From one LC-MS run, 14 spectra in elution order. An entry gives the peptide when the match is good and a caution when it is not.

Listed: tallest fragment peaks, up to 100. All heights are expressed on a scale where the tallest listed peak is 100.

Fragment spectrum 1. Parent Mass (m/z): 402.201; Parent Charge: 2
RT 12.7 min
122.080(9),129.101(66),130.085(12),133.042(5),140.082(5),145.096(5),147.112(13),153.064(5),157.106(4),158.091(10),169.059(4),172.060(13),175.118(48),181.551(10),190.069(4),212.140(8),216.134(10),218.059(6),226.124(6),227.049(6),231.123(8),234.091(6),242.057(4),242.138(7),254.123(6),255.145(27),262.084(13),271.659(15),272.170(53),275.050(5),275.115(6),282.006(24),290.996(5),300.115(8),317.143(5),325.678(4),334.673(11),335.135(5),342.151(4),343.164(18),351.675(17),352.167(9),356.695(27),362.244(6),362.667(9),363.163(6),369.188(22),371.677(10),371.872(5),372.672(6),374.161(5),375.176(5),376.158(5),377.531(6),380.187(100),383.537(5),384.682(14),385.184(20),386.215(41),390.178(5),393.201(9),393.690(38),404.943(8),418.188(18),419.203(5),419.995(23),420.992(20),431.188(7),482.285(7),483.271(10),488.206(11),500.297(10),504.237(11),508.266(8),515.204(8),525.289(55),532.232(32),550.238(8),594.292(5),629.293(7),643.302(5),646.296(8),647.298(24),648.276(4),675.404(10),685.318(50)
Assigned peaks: none made
Proposed sequence: no confident match

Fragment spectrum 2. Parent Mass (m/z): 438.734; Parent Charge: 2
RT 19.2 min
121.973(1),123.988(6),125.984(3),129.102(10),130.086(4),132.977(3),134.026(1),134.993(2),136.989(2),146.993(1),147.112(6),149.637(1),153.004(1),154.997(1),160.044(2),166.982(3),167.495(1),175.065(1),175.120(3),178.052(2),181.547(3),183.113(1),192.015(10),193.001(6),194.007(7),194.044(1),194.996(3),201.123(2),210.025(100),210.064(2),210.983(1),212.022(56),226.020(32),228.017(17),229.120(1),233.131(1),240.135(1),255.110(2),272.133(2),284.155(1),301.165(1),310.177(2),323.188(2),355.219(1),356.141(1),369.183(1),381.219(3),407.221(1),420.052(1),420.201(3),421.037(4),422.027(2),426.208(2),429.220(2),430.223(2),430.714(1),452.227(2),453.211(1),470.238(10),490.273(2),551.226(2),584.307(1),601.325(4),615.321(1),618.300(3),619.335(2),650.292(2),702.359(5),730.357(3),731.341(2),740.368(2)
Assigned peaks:
129.10: y1-H2O
470.24: b4
147.11: y1
702.36: a6
130.09: y1-NH3
381.22: y6++
730.36: b6
255.11: b2-NH3
430.22: precursor-NH3++
272.13: b2
452.23: b4-H2O
490.27: y4-H2O
310.18: y2
453.21: b4-NH3
407.22: y3
369.18: b3
Proposed sequence: DRPTPYK [0.90]
Mods: none; Elemental formula: C39H61N11O12

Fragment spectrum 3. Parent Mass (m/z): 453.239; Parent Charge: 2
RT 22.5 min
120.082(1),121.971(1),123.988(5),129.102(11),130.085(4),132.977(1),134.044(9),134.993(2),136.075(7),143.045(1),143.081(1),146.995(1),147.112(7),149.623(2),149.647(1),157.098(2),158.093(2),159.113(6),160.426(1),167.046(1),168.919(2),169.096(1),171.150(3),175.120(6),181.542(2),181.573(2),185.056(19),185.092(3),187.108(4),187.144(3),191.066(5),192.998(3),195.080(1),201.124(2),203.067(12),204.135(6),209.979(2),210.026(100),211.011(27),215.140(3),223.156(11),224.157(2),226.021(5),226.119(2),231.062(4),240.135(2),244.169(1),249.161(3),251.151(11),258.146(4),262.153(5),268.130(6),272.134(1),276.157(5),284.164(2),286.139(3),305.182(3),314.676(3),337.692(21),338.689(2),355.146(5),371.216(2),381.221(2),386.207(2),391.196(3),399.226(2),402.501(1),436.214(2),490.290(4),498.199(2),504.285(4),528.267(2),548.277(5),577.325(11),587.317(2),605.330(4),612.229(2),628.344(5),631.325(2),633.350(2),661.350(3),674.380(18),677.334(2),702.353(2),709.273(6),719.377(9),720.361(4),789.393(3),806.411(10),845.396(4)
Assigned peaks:
806.41: y7
719.38: y6
175.12: y1
159.11: a2
262.15: y2
605.33: y5
504.29: y4
187.11: b2
391.20: y3
789.39: y7-NH3
158.09: y1-NH3
587.32: y5-H2O
702.35: y6-NH3
169.10: b2-H2O
Proposed sequence: VSNTLESR [0.90]
Mods: none; Elemental formula: C36H64N12O15

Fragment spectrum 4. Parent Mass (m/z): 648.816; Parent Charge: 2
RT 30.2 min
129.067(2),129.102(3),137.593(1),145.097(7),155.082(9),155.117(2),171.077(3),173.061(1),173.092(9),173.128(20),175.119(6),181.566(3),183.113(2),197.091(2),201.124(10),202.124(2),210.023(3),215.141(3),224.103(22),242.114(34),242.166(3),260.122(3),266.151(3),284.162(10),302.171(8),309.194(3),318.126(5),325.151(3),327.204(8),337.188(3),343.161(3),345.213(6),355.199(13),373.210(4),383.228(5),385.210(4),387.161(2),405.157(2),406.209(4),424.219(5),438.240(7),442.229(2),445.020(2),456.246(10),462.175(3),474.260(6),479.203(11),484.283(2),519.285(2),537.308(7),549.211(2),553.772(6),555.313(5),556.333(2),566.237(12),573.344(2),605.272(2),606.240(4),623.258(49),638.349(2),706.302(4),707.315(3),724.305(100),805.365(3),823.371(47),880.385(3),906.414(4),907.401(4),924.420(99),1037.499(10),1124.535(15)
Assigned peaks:
724.31: y7
924.42: y9
623.26: y6
823.37: y8
242.11: b3-H2O
173.13: int SI-CO
1124.54: y11
355.20: b4-H2O
566.24: y5
479.20: y4
284.16: int TSI-H2O
201.12: int SI
1037.50: y10
456.25: b5-H2O
155.08: b2-H2O
173.09: b2
302.17: int TSI
145.10: a2
553.77: y11-H2O++
345.21: a4
474.26: b5
175.12: y1
555.31: b6-H2O
318.13: y2-NH3
906.41: y9-H2O
907.40: y9-NH3
706.30: y7-H2O
373.21: b4
462.18: y4-NH3
260.12: b3
805.37: y8-H2O
215.14: int IT
549.21: y5-NH3
183.11: int SI-H2O
405.16: y3-NH3
Proposed sequence: ATSITVTGSGSC[+57.0215]R [0.99]
Mods: carbamidomethylation on C12; Elemental formula: C50H89N17O21S

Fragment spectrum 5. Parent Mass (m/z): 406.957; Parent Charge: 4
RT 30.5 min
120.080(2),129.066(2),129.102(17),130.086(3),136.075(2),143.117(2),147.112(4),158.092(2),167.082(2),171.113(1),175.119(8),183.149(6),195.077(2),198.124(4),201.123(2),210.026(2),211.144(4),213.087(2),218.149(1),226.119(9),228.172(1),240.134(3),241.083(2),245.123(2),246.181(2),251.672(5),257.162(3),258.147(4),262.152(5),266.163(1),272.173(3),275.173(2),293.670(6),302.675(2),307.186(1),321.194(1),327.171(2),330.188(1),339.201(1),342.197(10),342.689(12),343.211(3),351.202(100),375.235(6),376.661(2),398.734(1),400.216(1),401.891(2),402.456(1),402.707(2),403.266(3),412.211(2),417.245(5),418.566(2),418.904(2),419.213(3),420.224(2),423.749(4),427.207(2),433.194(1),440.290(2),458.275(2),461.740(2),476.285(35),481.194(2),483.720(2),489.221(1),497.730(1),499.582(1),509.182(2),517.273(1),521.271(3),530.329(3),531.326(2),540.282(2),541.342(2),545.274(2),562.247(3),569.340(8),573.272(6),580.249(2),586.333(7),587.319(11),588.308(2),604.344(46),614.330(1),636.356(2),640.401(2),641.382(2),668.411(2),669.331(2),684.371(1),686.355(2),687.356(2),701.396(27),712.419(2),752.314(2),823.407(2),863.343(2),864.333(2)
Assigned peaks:
129.10: y1-H2O
251.67: y4++
147.11: y1
258.15: y2-NH3
130.09: y1-NH3
403.27: y3
257.16: y2-H2O
562.25: b9++
752.31: b6
275.17: y2
376.66: b6++
418.90: y10+++ isotope
241.08: b2
213.09: a2
402.71: precursor-H2O++++ isotope
418.57: y10+++
509.18: b4
433.19: b7++
402.46: precursor-H2O++++
307.19: y5-H2O++
330.19: y8+++
Proposed sequence: [-17.0265]-QEMHKDLEEVKQK [0.90]
Mods: cyclisation to pyroglutamate on the N-terminus; Elemental formula: C69H113N19O24S
Probable second peptide in the scan: LPQTLSR, 2+, precursor 407.74. Ions: y1 175.12, b2 211.14, y2 262.15, b3 339.20, y3 375.24, y4 476.29, y5 604.34, y6 701.40

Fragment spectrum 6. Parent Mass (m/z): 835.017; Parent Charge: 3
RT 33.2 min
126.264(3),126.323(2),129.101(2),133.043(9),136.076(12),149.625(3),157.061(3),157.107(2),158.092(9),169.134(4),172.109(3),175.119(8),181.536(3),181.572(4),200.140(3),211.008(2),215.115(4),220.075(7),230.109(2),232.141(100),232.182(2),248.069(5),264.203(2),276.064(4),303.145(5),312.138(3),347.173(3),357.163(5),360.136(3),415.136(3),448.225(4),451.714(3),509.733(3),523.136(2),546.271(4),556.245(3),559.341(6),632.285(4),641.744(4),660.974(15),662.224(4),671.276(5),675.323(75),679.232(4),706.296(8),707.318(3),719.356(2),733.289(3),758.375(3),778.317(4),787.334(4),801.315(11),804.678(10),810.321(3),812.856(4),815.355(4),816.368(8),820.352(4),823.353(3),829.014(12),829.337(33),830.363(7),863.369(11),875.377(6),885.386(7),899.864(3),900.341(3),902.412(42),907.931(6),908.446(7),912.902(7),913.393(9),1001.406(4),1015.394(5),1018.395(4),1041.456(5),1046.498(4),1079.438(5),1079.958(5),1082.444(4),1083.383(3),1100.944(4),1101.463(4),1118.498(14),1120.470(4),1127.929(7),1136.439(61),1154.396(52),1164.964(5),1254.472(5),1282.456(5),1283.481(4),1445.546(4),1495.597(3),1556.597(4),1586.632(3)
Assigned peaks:
232.14: y2
675.32: y12++
1136.44: b19++
1154.40: b9
902.41: y8
829.34: precursor-NH3+++
829.01: precursor-H2O+++
136.08: imm. Y
801.32: b13++
863.37: y15++
133.04: a1
158.09: y1-NH3
706.30: y6
175.12: y1
220.08: a2
1127.93: b19-NH3++
912.90: y16++
885.39: y8-NH3
248.07: b2
1164.96: b20++
1282.46: b11
357.16: int PVC[+57.0215]
1254.47: a11
641.74: b11++
546.27: y5
215.12: y2-NH3
276.06: int C[+57.0215]D
812.86: y14++
1445.55: b12
679.23: b5
451.71: y8++
360.14: int C[+57.0215]AQ
347.17: y3
523.14: b4
Proposed sequence: C[+57.0215]SC[+57.0215]DRVTC[+57.0215]DGAYRPVC[+57.0215]AQDGR [0.99]
Mods: carbamidomethylation on C1, carbamidomethylation on C3, carbamidomethylation on C8 and carbamidomethylation on C16; Elemental formula: C96H155N35O36S4

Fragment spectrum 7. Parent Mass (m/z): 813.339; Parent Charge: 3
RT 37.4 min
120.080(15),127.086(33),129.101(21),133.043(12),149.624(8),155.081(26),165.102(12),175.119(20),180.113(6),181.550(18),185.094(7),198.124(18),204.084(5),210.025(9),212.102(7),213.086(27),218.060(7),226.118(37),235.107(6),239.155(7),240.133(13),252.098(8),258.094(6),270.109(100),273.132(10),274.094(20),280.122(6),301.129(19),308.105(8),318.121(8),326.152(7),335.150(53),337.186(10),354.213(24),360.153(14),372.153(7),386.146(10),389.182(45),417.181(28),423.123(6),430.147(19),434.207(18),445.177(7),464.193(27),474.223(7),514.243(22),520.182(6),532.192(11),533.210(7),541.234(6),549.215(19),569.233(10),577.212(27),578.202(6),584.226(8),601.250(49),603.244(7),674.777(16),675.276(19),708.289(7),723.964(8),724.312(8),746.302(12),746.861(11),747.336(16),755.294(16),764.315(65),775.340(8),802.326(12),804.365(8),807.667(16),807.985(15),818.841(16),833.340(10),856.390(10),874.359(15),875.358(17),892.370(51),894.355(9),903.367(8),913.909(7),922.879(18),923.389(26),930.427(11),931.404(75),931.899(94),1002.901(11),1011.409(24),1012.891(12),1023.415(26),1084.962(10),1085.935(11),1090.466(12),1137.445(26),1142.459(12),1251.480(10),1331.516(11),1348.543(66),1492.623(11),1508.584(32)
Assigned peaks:
270.11: b3
931.90: y14++ isotope
931.40: y14++
1348.54: y10
764.32: y5
335.15: y2
892.37: y6
601.25: y4
389.18: a4
226.12: int PQ
127.09: a2
1508.58: y11
417.18: b4
464.19: y3
577.21: b5
213.09: int PD
1137.45: y8
1023.42: y7
155.08: b2
923.39: y14-NH3++ isotope
1011.41: y15++
354.21: int PQK
514.24: int C[+57.0215]PQK
175.12: y1
549.22: a5
675.28: y10++ isotope
301.13: y4++
922.88: y14-NH3++
198.12: int PQ-CO
875.36: y6-NH3
818.84: y12++
807.67: precursor-NH3+++
674.78: y10++
120.08: imm. F
874.36: y6-H2O
360.15: int PDF
1142.46: y17++
133.04: imm. C(cam)
1090.47: b9
746.30: y5-H2O
802.33: b7
930.43: b8
1002.90: y15-NH3++
1331.52: y10-NH3
1084.96: y16++
569.23: y8++
1251.48: y9
584.23: y4-NH3
318.12: y2-NH3
252.10: b3-H2O
308.11: int FC[+57.0215]
708.29: b12++
185.09: int PD-CO
212.10: int PN
Proposed sequence: GPDFC[+57.0215]PQKC[+57.0215]PNNMQYHEC[+57.0215]R [0.99]
Mods: carbamidomethylation on C5, carbamidomethylation on C9 and carbamidomethylation on C18; Elemental formula: C100H148N32O32S4

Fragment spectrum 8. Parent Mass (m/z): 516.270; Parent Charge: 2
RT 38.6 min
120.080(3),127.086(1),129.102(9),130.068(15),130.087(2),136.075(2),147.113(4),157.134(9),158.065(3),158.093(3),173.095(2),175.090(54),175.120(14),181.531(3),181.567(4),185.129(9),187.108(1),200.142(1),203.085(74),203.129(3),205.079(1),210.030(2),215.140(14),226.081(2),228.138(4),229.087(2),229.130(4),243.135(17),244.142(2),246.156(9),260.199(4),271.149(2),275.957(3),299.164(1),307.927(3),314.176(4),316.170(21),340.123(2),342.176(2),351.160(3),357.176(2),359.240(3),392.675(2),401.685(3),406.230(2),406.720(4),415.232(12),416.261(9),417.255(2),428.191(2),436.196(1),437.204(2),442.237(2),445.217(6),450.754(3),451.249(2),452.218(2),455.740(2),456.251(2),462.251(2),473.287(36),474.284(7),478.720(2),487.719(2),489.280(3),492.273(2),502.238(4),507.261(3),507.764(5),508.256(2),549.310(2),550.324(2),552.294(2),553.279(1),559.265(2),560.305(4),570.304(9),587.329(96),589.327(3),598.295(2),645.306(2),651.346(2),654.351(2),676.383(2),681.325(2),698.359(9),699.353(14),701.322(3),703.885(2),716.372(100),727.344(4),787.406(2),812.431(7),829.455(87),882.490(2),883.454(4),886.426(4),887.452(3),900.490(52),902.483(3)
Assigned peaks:
716.37: y7
587.33: y6
829.46: y8
203.09: b2
175.09: a2
900.49: y9
473.29: y5
316.17: b3
243.14: int LE
699.35: y7-NH3
175.12: y1
215.14: int LE-CO
415.23: y8++
416.26: y4
698.36: y7-H2O
185.13: int AL
570.30: y6-NH3
157.13: int AL-CO
246.16: y2
812.43: y8-NH3
445.22: b4
507.76: precursor-NH3++
883.45: y9-NH3
229.13: y2-NH3
406.72: y8-NH3++
507.26: precursor-H2O++
158.09: y1-NH3
450.75: y9++
359.24: y3
882.49: y9-H2O
357.18: int LEN
456.25: y5-NH3
442.24: y9-NH3++
559.27: b5
406.23: y8-H2O++
Proposed sequence: MALENGGLAR [0.99]
Mods: none; Elemental formula: C42H74N14O14S

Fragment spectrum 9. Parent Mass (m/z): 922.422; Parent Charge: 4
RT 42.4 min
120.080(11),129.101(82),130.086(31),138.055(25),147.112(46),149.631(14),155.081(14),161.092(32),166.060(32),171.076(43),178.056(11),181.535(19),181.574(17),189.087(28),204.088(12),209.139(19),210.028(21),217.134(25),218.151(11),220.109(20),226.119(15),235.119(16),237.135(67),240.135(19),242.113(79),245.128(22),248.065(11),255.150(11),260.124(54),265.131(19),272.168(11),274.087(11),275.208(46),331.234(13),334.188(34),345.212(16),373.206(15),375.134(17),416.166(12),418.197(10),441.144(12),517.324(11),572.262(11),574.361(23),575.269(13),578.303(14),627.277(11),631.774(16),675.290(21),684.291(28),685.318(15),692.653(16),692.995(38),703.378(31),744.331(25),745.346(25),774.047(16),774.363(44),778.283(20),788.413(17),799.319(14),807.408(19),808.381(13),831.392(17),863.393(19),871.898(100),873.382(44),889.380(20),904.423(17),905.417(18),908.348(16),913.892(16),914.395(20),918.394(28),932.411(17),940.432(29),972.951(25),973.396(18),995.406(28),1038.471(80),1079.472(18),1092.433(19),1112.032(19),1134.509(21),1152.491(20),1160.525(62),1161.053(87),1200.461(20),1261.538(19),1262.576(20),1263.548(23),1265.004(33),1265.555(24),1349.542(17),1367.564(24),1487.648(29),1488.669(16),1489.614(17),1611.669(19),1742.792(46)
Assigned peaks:
871.90: y15++
129.10: y1-H2O
1038.47: y18++
242.11: b3-H2O
237.14: int VH
1160.53: y20++
260.12: b3
275.21: y2
147.11: y1
1742.79: y15
171.08: b2-H2O
334.19: int PVH
161.09: a2
130.09: y1-NH3
1487.65: y12
940.43: y16++
189.09: b2
995.41: b27+++
684.29: b13++
744.33: y12++
972.95: b18++
217.13: int PF-CO
1367.56: b13
574.36: y5
245.13: int PF
675.29: b13-H2O++
209.14: int VH-CO
1112.03: y19++
1611.67: b15
863.39: y15-NH3++
1079.47: b10
904.42: b17++
1349.54: b13-H2O
932.41: b9-H2O
345.21: a4
631.77: b12-H2O++
692.65: y18+++
235.12: int HP
774.05: y20+++
373.21: b4
155.08: int PG
575.27: b6
517.32: y4
627.28: y16+++
120.08: imm. F
Proposed sequence: TSALSDKSC[+57.0215]ESNSPFPVHPGTPEC[+57.0215]C[+57.0215]THEGLEKK [0.99]
Mods: carbamidomethylation on C9, carbamidomethylation on C24 and carbamidomethylation on C25; Elemental formula: C153H240N44O56S3

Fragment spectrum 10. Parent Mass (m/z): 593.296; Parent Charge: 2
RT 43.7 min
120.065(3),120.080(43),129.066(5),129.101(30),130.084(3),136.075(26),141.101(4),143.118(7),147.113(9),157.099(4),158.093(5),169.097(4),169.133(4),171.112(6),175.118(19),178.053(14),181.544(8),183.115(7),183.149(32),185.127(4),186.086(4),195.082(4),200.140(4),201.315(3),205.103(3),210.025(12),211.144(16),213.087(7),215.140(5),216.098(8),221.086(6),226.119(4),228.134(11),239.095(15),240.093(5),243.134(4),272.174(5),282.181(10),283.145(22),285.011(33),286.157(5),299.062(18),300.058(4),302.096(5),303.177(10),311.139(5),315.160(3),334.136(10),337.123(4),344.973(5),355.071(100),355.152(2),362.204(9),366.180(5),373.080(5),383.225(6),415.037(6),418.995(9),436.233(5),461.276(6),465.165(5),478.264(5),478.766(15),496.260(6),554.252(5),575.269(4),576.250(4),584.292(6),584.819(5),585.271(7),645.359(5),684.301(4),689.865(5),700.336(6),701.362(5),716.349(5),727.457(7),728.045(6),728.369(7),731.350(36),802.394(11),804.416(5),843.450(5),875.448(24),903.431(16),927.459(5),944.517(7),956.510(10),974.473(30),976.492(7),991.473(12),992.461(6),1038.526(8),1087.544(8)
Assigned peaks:
120.08: imm. F
129.10: y1-H2O
136.08: imm. Y
875.45: y8
283.15: a2
147.11: y1
362.20: y3
1038.53: y9
461.28: y4
584.29: precursor-H2O++
311.14: b2
130.08: y1-NH3
Proposed sequence: FYDDAIVSQK [0.60]

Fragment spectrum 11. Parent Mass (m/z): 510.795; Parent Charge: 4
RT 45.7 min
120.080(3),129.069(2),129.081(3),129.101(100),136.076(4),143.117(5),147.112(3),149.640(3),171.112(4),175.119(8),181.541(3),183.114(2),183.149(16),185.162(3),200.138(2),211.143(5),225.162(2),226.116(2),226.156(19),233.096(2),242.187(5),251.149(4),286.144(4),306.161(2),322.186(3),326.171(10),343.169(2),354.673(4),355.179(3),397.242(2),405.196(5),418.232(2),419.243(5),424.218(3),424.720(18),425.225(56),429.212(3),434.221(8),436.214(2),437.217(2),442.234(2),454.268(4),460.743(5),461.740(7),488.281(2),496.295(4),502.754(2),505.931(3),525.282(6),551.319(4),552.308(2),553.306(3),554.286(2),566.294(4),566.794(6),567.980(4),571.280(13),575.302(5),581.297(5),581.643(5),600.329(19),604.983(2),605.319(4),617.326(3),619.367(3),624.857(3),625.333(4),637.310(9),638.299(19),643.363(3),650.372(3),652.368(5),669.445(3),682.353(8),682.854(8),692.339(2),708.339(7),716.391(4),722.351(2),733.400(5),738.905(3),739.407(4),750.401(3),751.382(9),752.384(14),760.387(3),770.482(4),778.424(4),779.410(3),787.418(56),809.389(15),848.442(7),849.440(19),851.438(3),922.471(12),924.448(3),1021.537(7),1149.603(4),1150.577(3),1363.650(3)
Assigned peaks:
787.42: y13++
600.33: y15+++
809.39: y6
571.28: y4
922.47: y7
326.17: int PID
175.12: y1
682.85: y11++ isotope
434.22: y3
682.35: y11++
1021.54: y8
461.74: y7++
708.34: y5
525.28: y13+++
566.79: y9-NH3++
242.19: b2
575.30: y9++
652.37: int PIDVQV
405.20: y6++
739.41: y12++ isotope
1149.60: y9
354.67: y5++
454.27: int KPID
551.32: int PKPID
566.29: y9-H2O++
778.42: y13-H2O++
567.98: y14+++
286.14: y4++
738.91: y12++
225.16: b2-NH3
502.75: y8-NH3++
442.23: int DVQV
Proposed sequence: LKPKPIDVQVITHHMQR [0.99]
Mods: none; Elemental formula: C91H154N28O23S

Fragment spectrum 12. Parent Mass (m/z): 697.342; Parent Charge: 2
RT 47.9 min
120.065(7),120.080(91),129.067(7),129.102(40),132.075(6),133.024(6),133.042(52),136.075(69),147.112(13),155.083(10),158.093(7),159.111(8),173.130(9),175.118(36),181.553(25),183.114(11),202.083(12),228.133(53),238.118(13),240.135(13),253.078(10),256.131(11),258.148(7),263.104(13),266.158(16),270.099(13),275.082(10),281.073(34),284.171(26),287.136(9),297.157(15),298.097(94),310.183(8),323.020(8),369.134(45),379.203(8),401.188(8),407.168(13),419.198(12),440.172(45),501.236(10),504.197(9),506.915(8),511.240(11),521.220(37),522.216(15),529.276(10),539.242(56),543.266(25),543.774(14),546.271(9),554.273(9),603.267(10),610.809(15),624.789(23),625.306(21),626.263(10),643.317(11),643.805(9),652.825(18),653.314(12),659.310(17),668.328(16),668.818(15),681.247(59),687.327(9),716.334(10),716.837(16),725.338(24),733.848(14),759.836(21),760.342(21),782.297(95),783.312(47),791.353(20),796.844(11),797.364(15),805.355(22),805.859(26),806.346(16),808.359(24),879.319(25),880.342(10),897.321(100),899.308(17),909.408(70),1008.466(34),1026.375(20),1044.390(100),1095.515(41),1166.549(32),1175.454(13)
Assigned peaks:
120.08: imm. F
909.41: y7
228.13: b3
1095.52: y9
129.10: y1-H2O
1008.47: y8
1166.55: y10
284.17: y2
808.36: y6
624.79: y11-NH3++
266.16: y2-H2O
668.82: y12++
147.11: y1
546.27: y4
129.07: b2
Proposed sequence: GAVASVTFDDFHK [0.99]
Mods: none; Elemental formula: C63H92N16O20

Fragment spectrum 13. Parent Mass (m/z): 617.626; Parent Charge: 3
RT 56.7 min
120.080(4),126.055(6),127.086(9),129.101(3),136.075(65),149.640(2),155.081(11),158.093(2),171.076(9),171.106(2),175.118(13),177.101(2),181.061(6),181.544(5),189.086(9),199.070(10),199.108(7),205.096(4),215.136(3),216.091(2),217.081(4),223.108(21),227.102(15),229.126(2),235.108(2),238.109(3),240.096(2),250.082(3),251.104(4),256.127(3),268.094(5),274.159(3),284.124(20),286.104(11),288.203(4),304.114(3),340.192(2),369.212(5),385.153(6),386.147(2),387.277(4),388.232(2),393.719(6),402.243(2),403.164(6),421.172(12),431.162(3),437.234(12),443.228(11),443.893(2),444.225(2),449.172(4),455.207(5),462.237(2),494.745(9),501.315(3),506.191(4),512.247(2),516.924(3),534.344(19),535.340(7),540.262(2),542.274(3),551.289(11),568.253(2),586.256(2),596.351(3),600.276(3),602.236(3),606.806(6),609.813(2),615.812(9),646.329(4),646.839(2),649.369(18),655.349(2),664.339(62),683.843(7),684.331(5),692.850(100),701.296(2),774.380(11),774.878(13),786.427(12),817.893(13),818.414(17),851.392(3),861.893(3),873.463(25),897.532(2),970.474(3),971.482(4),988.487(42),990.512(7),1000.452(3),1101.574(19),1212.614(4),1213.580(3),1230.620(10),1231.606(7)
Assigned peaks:
692.85: y12++
136.08: imm. Y
664.34: y11++
988.49: y8
873.46: y7
223.11: int SY-CO
284.12: int GPE
534.34: y4
1101.57: y9
649.37: y5
227.10: int PE
175.12: y1
817.89: y14++
774.88: y13++ isotope
437.23: y7++
786.43: y6
551.29: y9++
155.08: int GP
774.38: y13++
286.10: b3-H2O
1230.62: y10
199.07: b2-H2O
127.09: int GP-CO
615.81: y10++
189.09: a2
494.75: y8++
199.11: int PE-CO
683.84: y12-H2O++
393.72: y6++
606.81: y10-H2O++
684.33: y12-NH3++
217.08: b2
449.17: b4-H2O
120.08: imm. F
288.20: y2
387.28: y3
506.19: b5-H2O
1212.61: y10-H2O
251.10: int SY
971.48: y8-H2O isotope
970.47: y8-H2O
304.11: b3
1213.58: y10-NH3
542.27: y9-H2O++
158.09: y1-NH3
Proposed sequence: ESSYGPEIDSHDFVLR [0.99]
Mods: none; Elemental formula: C81H119N21O29

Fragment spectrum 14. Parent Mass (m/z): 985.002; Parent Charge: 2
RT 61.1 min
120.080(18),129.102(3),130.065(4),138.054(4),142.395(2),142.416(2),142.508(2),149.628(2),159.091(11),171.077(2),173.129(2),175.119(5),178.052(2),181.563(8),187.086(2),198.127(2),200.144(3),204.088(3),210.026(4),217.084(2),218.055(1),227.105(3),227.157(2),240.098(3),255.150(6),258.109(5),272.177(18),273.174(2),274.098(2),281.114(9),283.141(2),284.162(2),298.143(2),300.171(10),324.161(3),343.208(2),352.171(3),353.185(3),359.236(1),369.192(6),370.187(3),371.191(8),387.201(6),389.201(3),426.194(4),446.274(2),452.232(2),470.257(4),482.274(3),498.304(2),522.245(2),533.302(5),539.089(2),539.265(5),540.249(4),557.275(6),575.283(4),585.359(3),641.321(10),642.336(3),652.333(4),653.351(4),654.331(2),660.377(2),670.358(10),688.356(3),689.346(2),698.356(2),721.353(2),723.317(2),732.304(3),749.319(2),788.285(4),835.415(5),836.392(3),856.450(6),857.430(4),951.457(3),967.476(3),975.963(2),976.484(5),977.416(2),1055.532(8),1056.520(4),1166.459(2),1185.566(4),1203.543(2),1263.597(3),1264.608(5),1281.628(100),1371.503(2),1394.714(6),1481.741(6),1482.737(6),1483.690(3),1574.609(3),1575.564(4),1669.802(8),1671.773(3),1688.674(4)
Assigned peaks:
1281.63: y11
272.18: a2
159.09: imm. W
670.36: y6
300.17: b2
641.32: y11++
1669.80: y15
1055.53: y9
369.19: b3-H2O
1482.74: y13 isotope
1394.71: y12
557.28: b5-H2O
856.45: y7
1481.74: y13
387.20: b3
835.42: y15++
976.48: precursor-NH3++
1264.61: y11-NH3
175.12: y1
533.30: y5
575.28: b5
426.19: int PEAQ
967.48: b9-H2O
389.20: int LSTS
688.36: b6
689.35: y12-NH3++
446.27: y4
359.24: y3
Proposed sequence: WLSTSIPEAQWHSSLAR [0.99]
Mods: none; Elemental formula: C89H133N25O26

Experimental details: Derived from Homo sapiens. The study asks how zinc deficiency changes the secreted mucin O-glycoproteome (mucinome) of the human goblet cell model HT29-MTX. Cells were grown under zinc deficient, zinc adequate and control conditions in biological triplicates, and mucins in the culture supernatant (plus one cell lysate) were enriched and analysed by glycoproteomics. The digesting enzyme was trypsin. Tandem mass spectra were obtained on Orbitrap Eclipse by means of HCD fragmentation.